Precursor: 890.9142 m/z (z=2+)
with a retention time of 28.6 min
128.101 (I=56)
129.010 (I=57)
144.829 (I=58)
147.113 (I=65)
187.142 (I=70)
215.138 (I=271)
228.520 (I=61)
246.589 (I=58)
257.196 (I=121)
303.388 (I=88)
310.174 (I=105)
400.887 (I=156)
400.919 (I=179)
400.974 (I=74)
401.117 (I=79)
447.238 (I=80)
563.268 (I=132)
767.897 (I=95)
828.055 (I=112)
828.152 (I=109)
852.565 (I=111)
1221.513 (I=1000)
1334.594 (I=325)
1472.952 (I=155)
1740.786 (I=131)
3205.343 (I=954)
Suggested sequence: SRPTSFSNNDDIHYK
ID confidence: 90%
Chemical formula: C76H113N23O27
Calculated monoisotopic mass: 1779.8176 Da
Share of listed intensity explained: 33%
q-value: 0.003
Observed mass: 1779.814 Da
Order not shown by the fragments: S1-D11
Peak annotations:
y1: 147.113
y2: 310.174
y3: 447.238
b11: 1221.513
b12: 1334.594

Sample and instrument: The sample was sourced from Schistosoma mansoni. Conditions of this sample: material: esophageal fragment of adult worm; time: adult, 45 days after mouse infection. The peptides result from digestion with trypsin. Source instrument: Q Exactive HF.